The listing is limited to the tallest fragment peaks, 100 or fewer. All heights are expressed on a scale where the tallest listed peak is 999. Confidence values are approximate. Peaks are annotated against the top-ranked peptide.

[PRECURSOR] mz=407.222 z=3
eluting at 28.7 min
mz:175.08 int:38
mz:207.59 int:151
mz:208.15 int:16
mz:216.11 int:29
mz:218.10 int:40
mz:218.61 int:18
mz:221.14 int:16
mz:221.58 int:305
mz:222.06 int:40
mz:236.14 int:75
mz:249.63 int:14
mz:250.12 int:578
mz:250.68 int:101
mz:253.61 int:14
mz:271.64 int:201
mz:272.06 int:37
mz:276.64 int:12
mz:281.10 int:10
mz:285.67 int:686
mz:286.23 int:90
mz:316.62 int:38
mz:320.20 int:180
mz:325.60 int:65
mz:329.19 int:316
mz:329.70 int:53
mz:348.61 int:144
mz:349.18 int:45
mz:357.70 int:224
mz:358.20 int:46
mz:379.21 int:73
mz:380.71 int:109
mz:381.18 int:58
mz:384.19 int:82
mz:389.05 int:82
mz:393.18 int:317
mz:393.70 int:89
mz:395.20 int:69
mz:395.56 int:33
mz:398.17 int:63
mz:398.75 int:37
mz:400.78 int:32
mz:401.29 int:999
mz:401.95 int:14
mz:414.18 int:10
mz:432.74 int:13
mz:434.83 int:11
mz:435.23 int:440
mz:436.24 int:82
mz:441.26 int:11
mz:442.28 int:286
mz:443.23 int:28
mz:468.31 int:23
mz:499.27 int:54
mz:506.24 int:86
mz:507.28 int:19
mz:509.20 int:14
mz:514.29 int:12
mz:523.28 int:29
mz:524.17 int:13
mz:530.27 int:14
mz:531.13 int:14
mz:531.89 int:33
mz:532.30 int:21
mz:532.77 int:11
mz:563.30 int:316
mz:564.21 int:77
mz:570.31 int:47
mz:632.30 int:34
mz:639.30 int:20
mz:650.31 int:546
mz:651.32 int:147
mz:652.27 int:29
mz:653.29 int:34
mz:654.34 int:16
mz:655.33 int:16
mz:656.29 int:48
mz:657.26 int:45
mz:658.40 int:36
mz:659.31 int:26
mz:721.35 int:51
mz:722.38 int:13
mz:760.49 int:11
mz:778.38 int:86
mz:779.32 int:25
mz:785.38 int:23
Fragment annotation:
ion	m/z
y1	175.08
y3	435.23
y4	506.24
y5	563.30
y6	650.31
y7	721.35
y8	778.38
b1	442.28
b1²⁺	221.58
b2	499.27
b2²⁺	250.12
b3	570.31
b3²⁺	285.67
b4²⁺	329.19
b5²⁺	357.70
b6	785.38
b6²⁺	393.18
b8²⁺	523.28
y8-H2O²⁺	380.71
b5-H2O²⁺	348.61
b6-H2O²⁺	384.19
y2-H2O or b4-H2O²⁺	320.20
p-H2O³⁺	401.29
y3 iso1	436.24
b1 iso1	443.23
y4 iso1	507.28
y5 iso1	564.21
y6 iso1	651.32
y7 iso1	722.38
y8 iso1	779.32
Candidate: [+304.2071]-HGASGAPYR - secure, 99%
Modifications: a TMTpro tag on the N-terminus; Chemical formula: C47[13C]7H83N15[15N]2O15; Calculated mass: 1218.6430 Da; Intensity explained: 74%; Cleavages seen: 7 of 8; Species: Streptomyces formicae

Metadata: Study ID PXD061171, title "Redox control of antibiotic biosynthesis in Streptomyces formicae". Organism of origin: Streptomyces formicae. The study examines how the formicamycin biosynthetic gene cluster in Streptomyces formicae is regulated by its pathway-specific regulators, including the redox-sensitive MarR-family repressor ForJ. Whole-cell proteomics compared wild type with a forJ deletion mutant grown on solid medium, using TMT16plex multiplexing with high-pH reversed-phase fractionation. Experimental condition: material: whole-cell biomass; medium: SFM agar; time: 5 days growth. Protease: trypsin. Instrument = Orbitrap Eclipse; fragmentation = CID. Fragments were measured at unit resolution, so match them within 0.5 m/z.